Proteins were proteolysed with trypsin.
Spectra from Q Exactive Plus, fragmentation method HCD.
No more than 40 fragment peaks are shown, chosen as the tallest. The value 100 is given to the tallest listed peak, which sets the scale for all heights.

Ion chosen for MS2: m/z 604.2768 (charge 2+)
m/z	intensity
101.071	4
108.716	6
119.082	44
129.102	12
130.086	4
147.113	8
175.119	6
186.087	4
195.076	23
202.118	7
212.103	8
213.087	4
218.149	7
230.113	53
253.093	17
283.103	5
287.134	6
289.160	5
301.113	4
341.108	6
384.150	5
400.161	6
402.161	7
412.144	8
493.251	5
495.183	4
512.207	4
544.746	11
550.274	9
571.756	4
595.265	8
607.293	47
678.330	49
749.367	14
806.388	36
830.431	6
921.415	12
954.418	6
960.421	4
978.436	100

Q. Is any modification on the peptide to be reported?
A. Modifications to report: none.

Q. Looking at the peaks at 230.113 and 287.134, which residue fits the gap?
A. Difference 57.021, in line with glycine (G) (residue mass 57.021).

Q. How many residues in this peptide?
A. 14 residues in total.

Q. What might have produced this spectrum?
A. TQGDGAAGGGFGGR
Confidence: confident
Also possible: nothing close

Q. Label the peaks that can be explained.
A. 978.436 [y12], 230.113 [b2], 678.330 [y8], 607.293 [y7], 806.388 [y10], 749.367 [y9], 921.415 [y11], 544.746 [y13-H2O(2+)], 550.274 [y6], 595.265 [p-H2O(2+)], 212.103 [b2-H2O], 402.161 [b4], 202.118 [a2], 175.119 [y1], 287.134 [b3], 384.150 [b4-H2O], 493.251 [y5], 289.160 [y3], 213.087 [b2-NH3], 301.113 [int(QGD)], 186.087 [int(QG)], 101.071 [immonium Q], 512.207 [b6-H2O], 960.421 [y12-H2O]

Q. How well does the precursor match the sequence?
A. Since the calculated m/z is 604.2762, the error works out to +1.1 ppm.

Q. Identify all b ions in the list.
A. b2, b3 and b4.

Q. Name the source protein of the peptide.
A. RRM domain-containing protein (AXG93_4586s1000, A0A176WDC2), residues 118 to 131 (shared; other genes: 1).